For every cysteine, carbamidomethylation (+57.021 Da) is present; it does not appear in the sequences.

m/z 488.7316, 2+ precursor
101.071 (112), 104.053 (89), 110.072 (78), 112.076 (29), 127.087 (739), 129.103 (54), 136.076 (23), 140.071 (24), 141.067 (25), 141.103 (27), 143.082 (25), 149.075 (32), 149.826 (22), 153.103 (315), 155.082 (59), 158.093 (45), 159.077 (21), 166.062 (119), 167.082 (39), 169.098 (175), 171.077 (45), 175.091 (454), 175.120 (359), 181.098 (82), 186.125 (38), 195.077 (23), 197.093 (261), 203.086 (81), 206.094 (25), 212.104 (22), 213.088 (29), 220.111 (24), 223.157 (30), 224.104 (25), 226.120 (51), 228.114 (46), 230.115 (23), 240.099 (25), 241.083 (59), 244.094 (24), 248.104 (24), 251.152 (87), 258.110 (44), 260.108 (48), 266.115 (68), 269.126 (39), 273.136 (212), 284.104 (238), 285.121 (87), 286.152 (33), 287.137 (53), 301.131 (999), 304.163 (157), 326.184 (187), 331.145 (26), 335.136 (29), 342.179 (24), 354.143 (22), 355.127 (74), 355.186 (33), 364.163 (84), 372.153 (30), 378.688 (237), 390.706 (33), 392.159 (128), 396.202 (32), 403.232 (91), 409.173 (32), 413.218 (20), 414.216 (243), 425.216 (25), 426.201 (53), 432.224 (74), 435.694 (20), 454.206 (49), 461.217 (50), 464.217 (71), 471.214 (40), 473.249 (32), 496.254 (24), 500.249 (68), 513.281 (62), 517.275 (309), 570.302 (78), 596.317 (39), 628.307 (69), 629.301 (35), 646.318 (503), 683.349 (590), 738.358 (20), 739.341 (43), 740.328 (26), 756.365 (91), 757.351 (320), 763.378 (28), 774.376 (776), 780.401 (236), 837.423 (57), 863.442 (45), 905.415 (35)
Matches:
* AMQENVER | firm, 99%
Modifications: none; Molecular formula: C38H65N13O15S; Precursor mass error: +4.4 ppm; Explained intensity: 36%; Backbone bonds with an ion: 7 of 7; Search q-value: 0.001; Neutral mass: 975.449 Da; Residues the ladder does not order: none
Fragment annotation:
175.120 → y1
304.163 → y2
403.232 → y3
517.275 → y4
646.318 → y5
774.376 → y6
905.415 → y7
203.086 → b2
331.145 → b3
158.093 → y1-NH3
286.152 → y2-H2O
287.137 → y2-NH3
500.249 → y4-NH3
628.307 → y5-H2O
756.365 → y6-H2O
757.351 → y6-NH3
378.688 → y6-H2O++
175.091 → a2
354.143 → int QEN-H2O
372.153 → int QEN
101.071 → imm Q
104.053 → imm M

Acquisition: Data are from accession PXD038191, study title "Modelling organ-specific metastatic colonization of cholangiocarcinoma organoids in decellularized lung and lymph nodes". The sample was sourced from Homo sapiens. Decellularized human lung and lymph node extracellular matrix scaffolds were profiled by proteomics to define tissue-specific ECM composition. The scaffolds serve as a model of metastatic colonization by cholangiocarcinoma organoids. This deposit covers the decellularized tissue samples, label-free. Conditions of this sample: material: decellularized lung tissue. The proteins underwent trypsin digestion. Spectra were acquired by HCD fragmentation; the instrument was Orbitrap Fusion Lumos.